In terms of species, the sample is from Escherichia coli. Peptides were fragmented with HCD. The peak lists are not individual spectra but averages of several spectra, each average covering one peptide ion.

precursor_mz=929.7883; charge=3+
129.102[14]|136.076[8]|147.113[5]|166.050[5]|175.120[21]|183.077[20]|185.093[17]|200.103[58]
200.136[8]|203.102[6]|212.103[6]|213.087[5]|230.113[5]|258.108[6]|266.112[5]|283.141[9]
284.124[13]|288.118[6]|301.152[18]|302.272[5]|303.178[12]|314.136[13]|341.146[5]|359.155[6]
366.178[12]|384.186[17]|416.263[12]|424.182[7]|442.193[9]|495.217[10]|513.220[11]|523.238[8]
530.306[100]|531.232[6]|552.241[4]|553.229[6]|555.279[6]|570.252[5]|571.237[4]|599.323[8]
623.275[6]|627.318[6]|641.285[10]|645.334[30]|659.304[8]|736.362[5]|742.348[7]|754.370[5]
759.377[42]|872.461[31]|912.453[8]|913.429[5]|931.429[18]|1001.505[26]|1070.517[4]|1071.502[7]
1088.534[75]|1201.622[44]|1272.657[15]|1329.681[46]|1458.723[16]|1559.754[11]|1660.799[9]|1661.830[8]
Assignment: RN(+0.98)ANDGISVAQTTEGALSEINN(+0.98)NLQR (0.45); alternatively RNAN(+0.98)DGISVAQTTEGALSEINN(+0.98)NLQR (0.45)
Source protein: Flagellin (fliC, P04949)
Annotation under the best match: 530.306 (y4), 1088.534 (y9), 200.103 (AQ internal), 1201.622 (y10), 759.377 (y6), 872.461 (y7), 645.334 (y5), 1001.505 (y8), 175.120 (y1), 301.152 (AQT internal), 185.093 (TT-H2O internal), 1272.657 (y11), 303.178 (y2), 416.263 (y3), 283.141 (AQT-H2O internal), 742.348 (b7), 1071.502 (y9-NH3), 258.108 (EGA internal), 203.102 (TT internal), 359.155 (TEGA internal), 288.118 (TEG internal), 212.103 (QT-H2O internal), 230.113 (QT internal), 1070.517 (y9-H2O)